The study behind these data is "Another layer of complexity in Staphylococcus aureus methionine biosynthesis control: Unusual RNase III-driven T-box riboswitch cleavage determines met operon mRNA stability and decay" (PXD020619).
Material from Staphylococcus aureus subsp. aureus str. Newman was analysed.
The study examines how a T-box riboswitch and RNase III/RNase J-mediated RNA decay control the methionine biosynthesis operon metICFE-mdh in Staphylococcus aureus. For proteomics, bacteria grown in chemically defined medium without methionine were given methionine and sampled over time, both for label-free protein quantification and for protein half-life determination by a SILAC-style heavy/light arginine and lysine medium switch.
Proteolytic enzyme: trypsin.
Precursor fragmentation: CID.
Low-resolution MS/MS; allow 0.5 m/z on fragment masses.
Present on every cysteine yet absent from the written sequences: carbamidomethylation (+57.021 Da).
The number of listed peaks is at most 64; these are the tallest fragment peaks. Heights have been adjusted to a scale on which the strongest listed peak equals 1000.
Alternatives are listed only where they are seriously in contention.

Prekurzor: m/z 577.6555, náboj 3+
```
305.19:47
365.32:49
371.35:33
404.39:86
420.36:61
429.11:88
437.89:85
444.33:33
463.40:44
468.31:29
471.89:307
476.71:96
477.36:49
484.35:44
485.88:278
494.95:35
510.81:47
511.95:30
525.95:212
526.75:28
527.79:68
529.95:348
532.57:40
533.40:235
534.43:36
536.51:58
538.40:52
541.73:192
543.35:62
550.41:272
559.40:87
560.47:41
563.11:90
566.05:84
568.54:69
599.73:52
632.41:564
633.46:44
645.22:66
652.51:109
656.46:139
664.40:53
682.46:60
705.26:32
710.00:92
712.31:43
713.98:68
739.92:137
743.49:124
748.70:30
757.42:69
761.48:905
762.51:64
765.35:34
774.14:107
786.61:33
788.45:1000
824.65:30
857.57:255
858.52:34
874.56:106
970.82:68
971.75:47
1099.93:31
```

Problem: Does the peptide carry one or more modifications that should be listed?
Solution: No modification to report.

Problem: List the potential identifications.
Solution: {"ALKETLSNIEVEVSAK": "99%"}

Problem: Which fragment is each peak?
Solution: {"y3": 305.19, "y4": 404.39, "y8^2": 437.89, "b9^2 or y9-18^2": 485.88, "y9^2": 494.95, "y5": 533.40, "y5 13C": 534.43, "y10^2": 538.40, "b5": 543.35, "b10^2": 550.41, "y6": 632.41, "y6 13C": 633.46, "b6": 656.46, "b12^2": 664.40, "y13^2": 710.00, "b13^2": 713.98, "b7": 743.49, "y7": 761.48, "y7 13C": 762.51, "y14^2": 774.14, "b8": 857.57, "b8 13C": 858.52, "y8": 874.56}

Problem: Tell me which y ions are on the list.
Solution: y3, y4, y5, y6, y7, y8, y9, y10, y13 and y14.

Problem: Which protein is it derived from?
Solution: Large ribosomal subunit protein bL9 (rplI, A6QD54), residues 67 to 82.